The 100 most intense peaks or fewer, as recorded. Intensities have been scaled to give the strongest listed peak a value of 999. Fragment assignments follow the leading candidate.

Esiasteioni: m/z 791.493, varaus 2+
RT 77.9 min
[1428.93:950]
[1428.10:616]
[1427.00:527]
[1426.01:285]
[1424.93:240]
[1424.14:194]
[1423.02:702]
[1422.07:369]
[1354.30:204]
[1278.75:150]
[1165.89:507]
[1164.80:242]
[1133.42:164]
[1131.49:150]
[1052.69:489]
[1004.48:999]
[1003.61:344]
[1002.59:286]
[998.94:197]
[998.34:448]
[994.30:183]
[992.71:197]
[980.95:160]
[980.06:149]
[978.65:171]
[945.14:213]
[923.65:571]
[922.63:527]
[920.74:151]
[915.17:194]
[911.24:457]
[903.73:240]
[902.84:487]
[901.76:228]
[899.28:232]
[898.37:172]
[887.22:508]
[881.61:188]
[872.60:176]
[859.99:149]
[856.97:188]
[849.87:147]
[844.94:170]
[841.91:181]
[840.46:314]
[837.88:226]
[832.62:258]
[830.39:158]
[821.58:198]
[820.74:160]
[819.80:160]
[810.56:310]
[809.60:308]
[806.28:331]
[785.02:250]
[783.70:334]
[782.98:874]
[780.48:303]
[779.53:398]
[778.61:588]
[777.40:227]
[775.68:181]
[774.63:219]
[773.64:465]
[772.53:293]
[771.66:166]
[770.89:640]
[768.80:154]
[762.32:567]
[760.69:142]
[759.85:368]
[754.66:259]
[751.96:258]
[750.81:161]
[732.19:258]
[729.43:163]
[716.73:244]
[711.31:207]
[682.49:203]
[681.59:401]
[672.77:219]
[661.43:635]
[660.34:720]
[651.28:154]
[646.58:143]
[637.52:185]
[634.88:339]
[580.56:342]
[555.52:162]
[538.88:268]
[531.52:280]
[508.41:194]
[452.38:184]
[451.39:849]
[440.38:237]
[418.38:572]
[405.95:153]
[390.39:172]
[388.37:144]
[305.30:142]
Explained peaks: 451.39 -> y1+; 580.56 -> y2+; 681.59 -> y3+; 809.60 -> y4+; 922.63 -> y5+; 1164.80 -> y7+; 418.38 -> b1+; 531.52 -> b2+; 660.34 -> b3+; 773.64 -> b4+; 901.76 -> b5+; 1002.59 -> b6+; 390.39 -> a1+; 452.38 -> y1+ 13C; 682.49 -> y3+ 13C; 774.63 -> b4+ 13C
ID: [+304.2071]-LLEIQTEK[+304.2071]
Chance of being right: 0.99
PTMs: a TMTpro tag on the N-terminus and a TMTpro tag on K8
Monoisotopic mass: 1580.9635 Da
Explained intensity: 19%
From protein: Centromere protein H (CENPH, Q9H3R5)
Precursor neutral mass: 1580.971 Da
Order not fixed by the main ion series: none

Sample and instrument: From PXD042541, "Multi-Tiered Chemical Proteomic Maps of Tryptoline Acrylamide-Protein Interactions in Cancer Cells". Sampled organism(s): Homo sapiens. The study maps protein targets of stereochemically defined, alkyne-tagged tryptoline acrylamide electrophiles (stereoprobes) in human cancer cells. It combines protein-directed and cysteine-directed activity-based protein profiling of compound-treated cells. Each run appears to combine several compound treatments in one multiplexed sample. Experimental condition: strain: Ramos; material: cells. Digested with trypsin. Fragmentation technique: CID. Fragment m/z values are accurate only to about 0.5.